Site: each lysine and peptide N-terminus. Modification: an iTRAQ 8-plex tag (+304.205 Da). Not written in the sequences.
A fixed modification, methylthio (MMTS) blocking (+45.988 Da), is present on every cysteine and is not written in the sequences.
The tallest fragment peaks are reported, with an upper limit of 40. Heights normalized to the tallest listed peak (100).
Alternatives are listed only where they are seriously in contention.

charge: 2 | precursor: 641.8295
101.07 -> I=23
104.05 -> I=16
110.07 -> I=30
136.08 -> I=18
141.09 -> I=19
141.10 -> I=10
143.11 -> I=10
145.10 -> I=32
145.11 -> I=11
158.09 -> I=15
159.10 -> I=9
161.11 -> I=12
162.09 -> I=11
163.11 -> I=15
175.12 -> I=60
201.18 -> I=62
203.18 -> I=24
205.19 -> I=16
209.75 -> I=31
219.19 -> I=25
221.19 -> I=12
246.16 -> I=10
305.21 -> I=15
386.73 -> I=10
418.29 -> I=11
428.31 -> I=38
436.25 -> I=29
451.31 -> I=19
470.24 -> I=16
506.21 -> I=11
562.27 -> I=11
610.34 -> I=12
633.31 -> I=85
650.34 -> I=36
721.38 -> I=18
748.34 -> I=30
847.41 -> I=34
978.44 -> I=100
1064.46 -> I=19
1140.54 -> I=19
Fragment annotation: 175.12: y1, 562.27: y4, 633.31: y5, 748.34: y6, 847.41: y7, 436.25: b1, 650.34: b3, 721.38: b4, 158.09: y1-NH3, 101.07: imm. Q, 104.05: imm. M, 305.21: cleaved tag
Match: MVDAMQQR, almost certain
Modified residues: only the fixed ones
Formula: C45[13C]7H91N16[15N]O16S2
Calculated mass: 1281.6476 Da
Intensity explained: 38%
Bonds covered: 5 of 7

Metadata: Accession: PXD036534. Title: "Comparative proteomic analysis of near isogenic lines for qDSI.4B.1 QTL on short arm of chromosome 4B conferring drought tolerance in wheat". Sample source (organism): Triticum aestivum. Conditions of this sample: strain: near-isogenic line pair qDSI.4B.1-8; material: flag leaf; time: 7 days after anthesis; fraction: 8. Digestion: trypsin. Instrument used: Q Exactive HF.